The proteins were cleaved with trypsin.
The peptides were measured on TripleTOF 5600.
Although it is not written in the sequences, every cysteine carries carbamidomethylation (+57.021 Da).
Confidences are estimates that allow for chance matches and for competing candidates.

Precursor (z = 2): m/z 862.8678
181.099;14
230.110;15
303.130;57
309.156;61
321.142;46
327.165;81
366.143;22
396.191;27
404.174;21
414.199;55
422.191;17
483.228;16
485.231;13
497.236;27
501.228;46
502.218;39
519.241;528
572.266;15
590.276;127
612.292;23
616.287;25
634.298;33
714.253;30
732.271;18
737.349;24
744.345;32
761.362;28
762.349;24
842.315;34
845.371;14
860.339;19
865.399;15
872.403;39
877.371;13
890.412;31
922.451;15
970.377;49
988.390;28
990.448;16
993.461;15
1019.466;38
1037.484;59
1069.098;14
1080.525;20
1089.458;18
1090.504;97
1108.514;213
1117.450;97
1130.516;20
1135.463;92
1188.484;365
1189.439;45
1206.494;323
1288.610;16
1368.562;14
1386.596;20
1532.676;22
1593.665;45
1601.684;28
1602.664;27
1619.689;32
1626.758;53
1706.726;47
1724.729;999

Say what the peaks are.
1724.729	prec
519.241	y5
1188.484	b10-H2O
1206.494	b10
1108.514	b10-H3PO4
590.276	y6
1117.450	b9-H2O
1135.463	b9
327.165	int(PTQ)
309.156	int(PTQ-H2O)
1037.484	b9-H3PO4
303.130	y3-H2O
414.199	int(PTQS)
970.377	b8-H2O
321.142	y3
501.228	y5-H2O
502.218	y5-NH3
842.315	b7-H2O
634.298	b6-H3PO4
1619.689	b14
890.412	b8-H3PO4
714.253	b6-H2O
761.362	b14-H3PO4²⁺
988.390	b8
1601.684	b14-H2O
497.236	b5-H3PO4
1602.664	b14-NH3
762.349	b7-H3PO4
737.349	y7
1532.676	b13
404.174	y4-H2O
1130.516	y10
1386.596	b12-H2O
860.339	b7
732.271	b6
422.191	y4
865.399	y8
572.266	y6-H2O
993.461	y9

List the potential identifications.
EGS[Phospho]QLHQQFAPTQSS, secure, 99%

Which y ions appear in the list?
y3, y4, y5, y6, y7, y8, y9 and y10.

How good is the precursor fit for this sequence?
Calculated m/z 862.8674 implies an error of +0.4 ppm.

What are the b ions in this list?
b6, b7, b8, b9, b10, b13 and b14.

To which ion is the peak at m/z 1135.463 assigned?
The ion b9 accounts for m/z 1135.463: the first 9 residues (EGSQLHQQF), charge 1+.